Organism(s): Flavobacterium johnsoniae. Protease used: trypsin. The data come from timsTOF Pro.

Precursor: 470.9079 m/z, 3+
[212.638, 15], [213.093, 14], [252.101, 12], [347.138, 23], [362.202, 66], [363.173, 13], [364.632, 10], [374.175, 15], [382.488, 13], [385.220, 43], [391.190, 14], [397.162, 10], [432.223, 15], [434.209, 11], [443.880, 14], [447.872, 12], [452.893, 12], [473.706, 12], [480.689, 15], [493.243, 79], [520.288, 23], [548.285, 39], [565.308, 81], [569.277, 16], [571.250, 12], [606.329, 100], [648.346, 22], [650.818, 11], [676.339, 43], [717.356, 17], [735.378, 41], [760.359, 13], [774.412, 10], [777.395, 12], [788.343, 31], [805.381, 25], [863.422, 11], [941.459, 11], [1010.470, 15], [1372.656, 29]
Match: LRDYQELMNTK, 0.99
Chemical formula: C60H99N17O20S | Explained intensity: 61% | Organism: Homo sapiens | Cleavage: one end was not made by the enzyme | Order not fixed by the main ion series: L1-D3, N9-K11
Peak identities: 606.329 = y(5), 493.243 = y(4), 362.202 = y(3), 676.339 = b(5), 385.220 = b(3), 735.378 = y(6), 548.285 = b(4), 788.343 = b(6)-NH3, 805.381 = b(6), 347.138 = internal MNT, 520.288 = a(4), 648.346 = a(5), 717.356 = y(6)-H2O, 374.175 = internal ELM, 432.223 = y(7)++, 863.422 = y(7)